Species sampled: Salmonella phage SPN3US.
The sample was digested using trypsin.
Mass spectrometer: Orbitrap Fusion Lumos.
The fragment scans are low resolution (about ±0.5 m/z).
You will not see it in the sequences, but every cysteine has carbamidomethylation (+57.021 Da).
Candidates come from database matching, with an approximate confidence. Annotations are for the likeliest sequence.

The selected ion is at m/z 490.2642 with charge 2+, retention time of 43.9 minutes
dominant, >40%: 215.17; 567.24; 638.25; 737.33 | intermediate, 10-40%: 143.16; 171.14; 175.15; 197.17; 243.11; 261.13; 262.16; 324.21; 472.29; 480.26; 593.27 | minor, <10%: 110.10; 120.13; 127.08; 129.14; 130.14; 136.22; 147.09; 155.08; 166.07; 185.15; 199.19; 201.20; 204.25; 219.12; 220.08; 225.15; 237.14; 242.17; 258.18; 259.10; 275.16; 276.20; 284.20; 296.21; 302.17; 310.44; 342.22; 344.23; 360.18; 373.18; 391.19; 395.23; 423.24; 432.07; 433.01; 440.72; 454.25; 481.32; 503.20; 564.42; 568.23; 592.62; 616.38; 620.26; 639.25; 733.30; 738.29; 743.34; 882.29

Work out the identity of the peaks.
120.13 (imm. F), 175.15 (y1), 215.17 (a2), 225.15 (b2-H2O), 243.11 (b2), 258.18 (y2-H2O), 324.21 (b3-H2O), 342.22 (b3), 395.23 (b4-H2O), 423.24 (y3), 472.29 (a5), 480.26 (y4), 567.24 (y5), 568.23 (y5 M+1), 620.26 (y6-H2O), 638.25 (y6), 639.25 (y6 M+1), 737.33 (y7), 738.29 (y7 M+1)

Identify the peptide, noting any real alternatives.
ELVASGFTR [0.99]

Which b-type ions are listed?
b2 and b3.

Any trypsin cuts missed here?
Count: 0.

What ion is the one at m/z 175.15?
That's y1 at m/z 175.15, in other words the last residue (R), charge 1+.

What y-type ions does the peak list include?
y1, y3, y4, y5, y6 and y7.